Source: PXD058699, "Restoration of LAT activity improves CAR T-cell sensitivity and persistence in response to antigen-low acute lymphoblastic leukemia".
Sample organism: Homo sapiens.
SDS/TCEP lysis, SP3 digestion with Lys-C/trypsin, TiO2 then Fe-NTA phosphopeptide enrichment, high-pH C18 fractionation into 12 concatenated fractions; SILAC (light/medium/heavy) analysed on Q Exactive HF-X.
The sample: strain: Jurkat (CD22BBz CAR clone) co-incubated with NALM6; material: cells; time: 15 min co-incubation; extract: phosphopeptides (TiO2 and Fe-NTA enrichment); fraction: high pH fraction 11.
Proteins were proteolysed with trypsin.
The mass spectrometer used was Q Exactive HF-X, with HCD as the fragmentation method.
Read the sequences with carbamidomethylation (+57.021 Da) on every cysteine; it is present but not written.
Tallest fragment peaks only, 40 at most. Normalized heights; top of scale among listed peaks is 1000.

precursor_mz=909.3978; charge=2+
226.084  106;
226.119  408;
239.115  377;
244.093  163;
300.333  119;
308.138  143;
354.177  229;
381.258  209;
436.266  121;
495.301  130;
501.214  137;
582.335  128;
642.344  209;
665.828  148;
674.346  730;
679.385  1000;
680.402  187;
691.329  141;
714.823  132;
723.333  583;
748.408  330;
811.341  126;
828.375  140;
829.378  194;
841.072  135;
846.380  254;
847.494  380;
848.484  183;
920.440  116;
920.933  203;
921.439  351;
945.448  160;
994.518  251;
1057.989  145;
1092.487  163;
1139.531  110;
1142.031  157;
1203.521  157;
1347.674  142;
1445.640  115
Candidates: {"ENEPQQM[Oxidation]VS[Phospho]PSNSLR[Label:13C(6)]": 0.99}
Modified residues: oxidation on M7, phosphorylation on S9 and a heavy SILAC label on R15; Molecular formula: C63[13C]6H115N22O31PS; Monoisotopic mass: 1816.7758 Da; Matched intensity: 63%; Backbone bonds with an ion: 9 of 14; From protein: Zinc finger protein 106 (ZNF106, Q9H2Y7); Position in protein: 885-899; Protein's organism: Homo sapiens
What each peak is:
226.084  106 [b2-H2O];
226.119  408 [internal PQ];
239.115  377 [unassigned];
244.093  163 [b2];
300.333  119 [unassigned];
308.138  143 [unassigned];
354.177  229 [internal PQQ];
381.258  209 [y3];
436.266  121 [unassigned];
495.301  130 [y4];
501.214  137 [internal PQQM[Oxidation]];
582.335  128 [y5];
642.344  209 [unassigned];
665.828  148 [unassigned];
674.346  730 [y12-H3PO4^2];
679.385  1000 [y6];
680.402  187 [unassigned];
691.329  141 [y12-CH4SO^2];
714.823  132 [y12-NH3^2];
723.333  583 [y12^2];
748.408  330 [y7-H3PO4];
811.341  126 [unassigned];
828.375  140 [y7-H2O];
829.378  194 [unassigned];
841.072  135 [unassigned];
846.380  254 [y7];
847.494  380 [unassigned];
848.484  183 [unassigned];
920.440  116 [unassigned];
920.933  203 [unassigned];
921.439  351 [unassigned];
945.448  160 [y8];
994.518  251 [y9-H3PO4];
1057.989  145 [unassigned];
1092.487  163 [y9];
1139.531  110 [unassigned];
1142.031  157 [unassigned];
1203.521  157 [y10-NH3];
1347.674  142 [y12-H3PO4];
1445.640  115 [y12]